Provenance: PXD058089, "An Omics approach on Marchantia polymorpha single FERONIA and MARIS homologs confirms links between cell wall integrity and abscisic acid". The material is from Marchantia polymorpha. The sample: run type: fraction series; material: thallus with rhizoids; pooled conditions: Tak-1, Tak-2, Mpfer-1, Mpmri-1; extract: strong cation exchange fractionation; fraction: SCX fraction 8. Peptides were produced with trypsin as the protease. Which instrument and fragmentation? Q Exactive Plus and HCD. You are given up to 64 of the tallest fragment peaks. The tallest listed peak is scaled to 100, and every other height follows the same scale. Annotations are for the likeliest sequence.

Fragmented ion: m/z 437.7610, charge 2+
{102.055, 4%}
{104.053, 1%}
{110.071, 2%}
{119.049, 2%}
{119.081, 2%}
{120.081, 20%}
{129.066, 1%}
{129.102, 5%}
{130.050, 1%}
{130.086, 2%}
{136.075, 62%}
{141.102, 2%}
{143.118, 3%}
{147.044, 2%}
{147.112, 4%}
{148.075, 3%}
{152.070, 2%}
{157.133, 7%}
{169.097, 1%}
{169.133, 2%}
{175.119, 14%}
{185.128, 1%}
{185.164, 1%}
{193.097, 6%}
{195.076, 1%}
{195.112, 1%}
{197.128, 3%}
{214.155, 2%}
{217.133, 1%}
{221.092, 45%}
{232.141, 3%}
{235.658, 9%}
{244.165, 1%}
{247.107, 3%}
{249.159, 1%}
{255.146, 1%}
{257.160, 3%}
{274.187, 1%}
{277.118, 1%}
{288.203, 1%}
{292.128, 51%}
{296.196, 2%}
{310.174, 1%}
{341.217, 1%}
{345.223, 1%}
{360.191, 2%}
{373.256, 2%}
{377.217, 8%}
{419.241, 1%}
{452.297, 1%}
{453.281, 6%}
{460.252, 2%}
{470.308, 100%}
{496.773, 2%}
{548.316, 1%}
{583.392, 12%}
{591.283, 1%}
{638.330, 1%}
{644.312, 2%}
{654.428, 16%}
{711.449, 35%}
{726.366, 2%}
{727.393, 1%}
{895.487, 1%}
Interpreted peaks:
m/z 175.119: y1
m/z 274.187: y2
m/z 373.256: y3
m/z 470.308: y4
m/z 235.658: y4++
m/z 583.392: y5
m/z 654.428: y6
m/z 711.449: y7
m/z 221.092: b2
m/z 292.128: b3
m/z 257.160: y2-NH3
m/z 452.297: y4-H2O
m/z 453.281: y4-NH3
m/z 193.097: a2
m/z 129.066: internal-GA
m/z 157.133: internal-AI-CO
m/z 169.133: internal-PV-CO
m/z 185.128: internal-AI
m/z 197.128: internal-PV
m/z 296.196: internal-PVV
m/z 136.075: immonium Y
Likeliest peptide: YGAIPVVR (99%)
Precursor error: +0.2 ppm
Order taken from the database: none